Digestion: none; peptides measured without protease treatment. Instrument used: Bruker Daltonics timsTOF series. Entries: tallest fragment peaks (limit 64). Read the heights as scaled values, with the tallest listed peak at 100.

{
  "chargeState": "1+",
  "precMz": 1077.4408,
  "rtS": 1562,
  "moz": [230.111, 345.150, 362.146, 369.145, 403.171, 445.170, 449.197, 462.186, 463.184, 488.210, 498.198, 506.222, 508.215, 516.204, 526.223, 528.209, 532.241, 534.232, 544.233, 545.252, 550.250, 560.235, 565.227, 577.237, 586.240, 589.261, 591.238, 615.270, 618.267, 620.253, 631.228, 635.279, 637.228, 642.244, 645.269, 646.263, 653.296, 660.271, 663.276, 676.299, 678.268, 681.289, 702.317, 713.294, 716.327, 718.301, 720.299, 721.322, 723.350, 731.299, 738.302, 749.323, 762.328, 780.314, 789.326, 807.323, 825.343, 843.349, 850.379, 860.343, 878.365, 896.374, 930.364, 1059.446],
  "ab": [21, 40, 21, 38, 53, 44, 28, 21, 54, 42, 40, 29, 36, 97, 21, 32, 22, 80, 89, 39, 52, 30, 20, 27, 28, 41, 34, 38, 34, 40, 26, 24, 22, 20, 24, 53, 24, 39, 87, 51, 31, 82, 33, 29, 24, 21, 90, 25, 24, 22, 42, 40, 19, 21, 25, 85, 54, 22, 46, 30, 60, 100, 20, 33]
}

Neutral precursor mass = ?
1076.434 Da, obtained as 1 × (m/z − 1.00728).

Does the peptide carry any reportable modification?
No modifications to list.

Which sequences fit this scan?
MTETAFGSAY [99%]

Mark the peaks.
{"b3": 362.146, "int(ETAF)": 449.197, "b4": 463.184, "a5": 506.222, "b5-H2O": 516.204, "y5-H2O": 526.223, "b5": 534.232, "y5": 544.233, "y6": 615.270, "a6": 653.296, "b6-H2O": 663.276, "b6": 681.289, "y7": 716.327, "b7-H2O": 720.299, "b7": 738.302, "b8-H2O": 807.323, "b8": 825.343, "b9-H2O": 878.365, "b9": 896.374, "p-H2O": 1059.446}

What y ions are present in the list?
y5, y6 and y7.